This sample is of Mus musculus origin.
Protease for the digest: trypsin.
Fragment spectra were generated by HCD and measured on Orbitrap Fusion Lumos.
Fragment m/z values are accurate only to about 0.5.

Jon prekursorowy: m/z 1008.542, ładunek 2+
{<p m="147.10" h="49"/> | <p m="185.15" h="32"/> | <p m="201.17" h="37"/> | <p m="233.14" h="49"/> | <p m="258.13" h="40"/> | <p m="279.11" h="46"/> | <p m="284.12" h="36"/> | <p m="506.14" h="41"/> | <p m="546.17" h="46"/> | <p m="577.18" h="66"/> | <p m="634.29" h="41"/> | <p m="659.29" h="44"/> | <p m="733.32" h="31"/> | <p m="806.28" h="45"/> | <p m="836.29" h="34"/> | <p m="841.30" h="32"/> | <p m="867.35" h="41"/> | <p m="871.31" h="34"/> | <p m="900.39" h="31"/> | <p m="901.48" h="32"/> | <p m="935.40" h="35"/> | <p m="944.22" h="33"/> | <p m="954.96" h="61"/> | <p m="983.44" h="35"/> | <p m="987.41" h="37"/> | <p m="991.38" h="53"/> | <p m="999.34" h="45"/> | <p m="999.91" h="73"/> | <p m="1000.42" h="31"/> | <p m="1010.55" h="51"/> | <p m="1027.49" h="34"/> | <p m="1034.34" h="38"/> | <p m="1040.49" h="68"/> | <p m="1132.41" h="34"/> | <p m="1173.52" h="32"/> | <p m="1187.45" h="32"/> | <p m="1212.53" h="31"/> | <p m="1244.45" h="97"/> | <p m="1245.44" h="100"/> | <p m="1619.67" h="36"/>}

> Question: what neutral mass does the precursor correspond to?
A neutral mass of 2015.069 Da follows from (m/z − 1.00728) × 2.

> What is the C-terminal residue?
It is histidine (H).

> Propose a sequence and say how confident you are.
VIALDFLGFGFSDKPRPH
Probability correct: 99%
Other candidates: -

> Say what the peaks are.
185.15: a2 | 284.12: b3 | 506.14: y4 | 634.29: y5 | 659.29: b6 | 836.29: y7 | 867.35: y15²⁺ | 983.44: y8 | 999.34: prec-H2O²⁺ | 1040.49: y9 | 1187.45: y10 | 1244.45: y11 | 1619.67: y14

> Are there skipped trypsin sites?
No missed sites.

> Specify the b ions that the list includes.
b3 and b6.

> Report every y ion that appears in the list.
y4, y5, y7, y8, y9, y10, y11, y14 and y15.

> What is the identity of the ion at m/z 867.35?
m/z 867.35 is y15²⁺: the last 15 residues (LDFLGFGFSDKPRPH), charge 2+.